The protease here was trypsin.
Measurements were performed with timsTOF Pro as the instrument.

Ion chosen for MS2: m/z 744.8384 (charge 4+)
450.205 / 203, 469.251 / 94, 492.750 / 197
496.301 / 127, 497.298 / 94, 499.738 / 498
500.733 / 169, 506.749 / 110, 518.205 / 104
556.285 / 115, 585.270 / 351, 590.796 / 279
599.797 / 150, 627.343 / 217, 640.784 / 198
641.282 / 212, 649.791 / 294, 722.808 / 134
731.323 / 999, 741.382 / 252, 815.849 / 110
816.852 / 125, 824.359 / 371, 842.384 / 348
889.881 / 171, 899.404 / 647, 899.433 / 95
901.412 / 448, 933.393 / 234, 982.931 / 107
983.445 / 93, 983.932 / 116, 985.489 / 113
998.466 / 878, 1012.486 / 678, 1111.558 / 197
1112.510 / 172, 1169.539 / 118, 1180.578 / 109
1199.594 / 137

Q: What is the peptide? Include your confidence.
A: {"DMDRPQVGIVSMWYEGNPC[+57.0215]NMHLAR": 0.99}

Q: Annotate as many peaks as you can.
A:
450.205: b8^2+
496.301: y4
499.738: y8^2+
506.749: b9^2+
518.205: b4
556.285: b10^2+
585.270: y10^2+
590.796: b11-18^2+
599.797: b11^2+
627.343: y5
640.784: y11-18^2+
641.282: y11-17^2+
649.791: y11^2+
722.808: y12-17^2+
731.323: y12^2+
741.382: y6
815.849: y13-17^2+
824.359: y13^2+
842.384: b7
889.881: y14^2+
899.404: b8
901.412: y7
933.393: y15^2+
982.931: y16^2+
998.466: y8
1012.486: b9
1111.558: b10
1112.510: y9
1169.539: y10
1180.578: b11-18

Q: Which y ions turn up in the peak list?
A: y4, y5, y6, y7, y8, y9, y10, y11, y12, y13, y14, y15 and y16.

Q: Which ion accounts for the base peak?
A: m/z 731.323 = y12^2+; the last 12 residues (YEGNPCNMHLAR), charge 2+.

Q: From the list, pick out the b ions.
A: b4, b7, b8, b9, b10 and b11.